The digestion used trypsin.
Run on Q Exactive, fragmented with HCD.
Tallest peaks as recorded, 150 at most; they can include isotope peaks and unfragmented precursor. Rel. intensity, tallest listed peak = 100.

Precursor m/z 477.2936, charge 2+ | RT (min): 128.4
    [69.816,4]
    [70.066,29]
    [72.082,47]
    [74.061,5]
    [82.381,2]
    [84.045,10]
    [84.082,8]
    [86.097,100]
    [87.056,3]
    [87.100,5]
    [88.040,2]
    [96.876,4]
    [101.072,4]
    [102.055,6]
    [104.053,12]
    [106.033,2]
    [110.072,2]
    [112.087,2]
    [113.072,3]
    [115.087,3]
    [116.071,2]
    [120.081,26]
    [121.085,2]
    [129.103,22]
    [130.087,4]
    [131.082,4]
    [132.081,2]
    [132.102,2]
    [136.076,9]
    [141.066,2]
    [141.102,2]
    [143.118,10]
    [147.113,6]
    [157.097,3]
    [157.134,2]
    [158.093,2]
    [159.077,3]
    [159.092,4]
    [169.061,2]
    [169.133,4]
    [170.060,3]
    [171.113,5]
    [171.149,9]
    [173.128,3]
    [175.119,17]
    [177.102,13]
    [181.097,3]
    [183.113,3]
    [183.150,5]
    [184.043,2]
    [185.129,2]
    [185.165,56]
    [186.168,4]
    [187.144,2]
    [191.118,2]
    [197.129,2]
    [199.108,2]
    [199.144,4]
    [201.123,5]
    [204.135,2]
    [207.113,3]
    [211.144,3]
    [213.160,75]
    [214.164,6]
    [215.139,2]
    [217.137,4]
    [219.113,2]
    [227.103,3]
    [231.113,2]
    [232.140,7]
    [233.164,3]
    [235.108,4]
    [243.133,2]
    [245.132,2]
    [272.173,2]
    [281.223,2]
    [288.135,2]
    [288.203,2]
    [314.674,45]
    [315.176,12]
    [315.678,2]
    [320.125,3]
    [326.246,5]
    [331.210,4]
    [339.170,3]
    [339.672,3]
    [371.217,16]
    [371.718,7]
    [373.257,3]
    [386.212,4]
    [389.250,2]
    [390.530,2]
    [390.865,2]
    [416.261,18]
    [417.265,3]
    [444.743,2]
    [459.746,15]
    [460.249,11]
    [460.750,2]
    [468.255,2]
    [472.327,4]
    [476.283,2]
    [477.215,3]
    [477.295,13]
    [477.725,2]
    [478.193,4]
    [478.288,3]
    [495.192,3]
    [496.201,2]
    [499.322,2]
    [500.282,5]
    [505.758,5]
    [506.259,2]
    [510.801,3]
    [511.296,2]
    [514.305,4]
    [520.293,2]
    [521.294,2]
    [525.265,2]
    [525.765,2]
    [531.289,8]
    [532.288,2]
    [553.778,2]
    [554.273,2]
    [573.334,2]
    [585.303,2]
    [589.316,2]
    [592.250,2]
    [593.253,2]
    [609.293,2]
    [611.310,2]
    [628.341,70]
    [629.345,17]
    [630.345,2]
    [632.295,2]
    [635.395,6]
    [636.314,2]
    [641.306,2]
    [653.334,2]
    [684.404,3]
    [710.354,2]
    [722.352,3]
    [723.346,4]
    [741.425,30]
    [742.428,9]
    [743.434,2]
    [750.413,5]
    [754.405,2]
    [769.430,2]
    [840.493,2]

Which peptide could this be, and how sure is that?
LVLPDGAIR (99%)

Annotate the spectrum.
y1 at 175.12, y2 at 288.20, y4 at 416.26, y5 at 531.29, y6 at 628.34, y6++ at 314.67, y7 at 741.43, y7++ at 371.22, y8 at 840.49, b2 at 213.16, b3 at 326.25, y1-NH3 at 158.09, y6-NH3 at 611.31, a2 at 185.17, precursor++ at 477.30, internal AI-CO at 157.13, internal LP-CO at 183.15, internal AI at 185.13, internal LP at 211.14, imm(P) at 70.07, imm(V) at 72.08, imm(L/I) at 86.10, imm(D) at 88.04, imm(R-NH3) at 112.09, imm(L/I) iso1 at 87.10, a2 iso1 at 186.17, b2 iso1 at 214.16, y6++ iso1 at 315.18, y6++ iso2 at 315.68, y7++ iso1 at 371.72, y4 iso1 at 417.27, y5 iso1 at 532.29, y6 iso1 at 629.35, y6 iso2 at 630.35, y7 iso1 at 742.43, y7 iso2 at 743.43